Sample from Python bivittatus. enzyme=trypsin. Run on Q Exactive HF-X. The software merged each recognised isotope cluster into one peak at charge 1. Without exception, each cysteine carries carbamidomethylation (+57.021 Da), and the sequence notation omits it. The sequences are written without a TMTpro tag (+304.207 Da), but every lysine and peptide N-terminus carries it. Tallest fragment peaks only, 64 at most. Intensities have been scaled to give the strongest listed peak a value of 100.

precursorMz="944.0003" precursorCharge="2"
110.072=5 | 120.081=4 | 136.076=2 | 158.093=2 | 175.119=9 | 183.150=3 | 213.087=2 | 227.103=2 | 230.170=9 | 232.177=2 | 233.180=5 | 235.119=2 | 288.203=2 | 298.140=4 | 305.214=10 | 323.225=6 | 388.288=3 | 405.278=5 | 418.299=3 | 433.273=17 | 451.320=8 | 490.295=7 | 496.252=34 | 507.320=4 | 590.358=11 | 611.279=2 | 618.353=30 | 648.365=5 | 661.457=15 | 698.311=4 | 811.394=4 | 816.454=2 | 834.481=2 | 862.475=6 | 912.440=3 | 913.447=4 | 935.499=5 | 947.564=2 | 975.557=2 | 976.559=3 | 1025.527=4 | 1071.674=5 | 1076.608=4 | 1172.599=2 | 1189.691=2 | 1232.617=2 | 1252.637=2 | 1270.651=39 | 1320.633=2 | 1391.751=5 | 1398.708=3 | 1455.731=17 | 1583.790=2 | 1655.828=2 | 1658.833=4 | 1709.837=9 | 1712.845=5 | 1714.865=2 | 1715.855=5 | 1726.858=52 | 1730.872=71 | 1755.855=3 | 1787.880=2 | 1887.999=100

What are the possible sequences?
{"QGQPFLTLSDFSSR": 0.99}

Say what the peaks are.
y(4) 496.252
b(3) 618.353
b(1) 433.273
a(3) 590.358
intact tag 305.214
y(1) 175.119
b(2) 490.295
b(5) 862.475
a(1) 405.278
b(10) 1391.751
y(9) 1025.527
b(7) 1076.608
y(7) 811.394
y(6) 698.311
imm F 120.081
y(8) 912.440
b(6) 975.557
y(5) 611.279
y(10) 1172.599
a(5) 834.481
b(8) 1189.691
y(1)-NH3 158.093
a(6) 947.564

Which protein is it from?
Cullin-9 (LOC103064951, A0A9F5J6G6), residues 366 to 379.

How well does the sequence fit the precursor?
We calculate m/z 944.0002, so the error is +0.1 ppm.

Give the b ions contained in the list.
b1, b2, b3, b5, b6, b7, b8 and b10.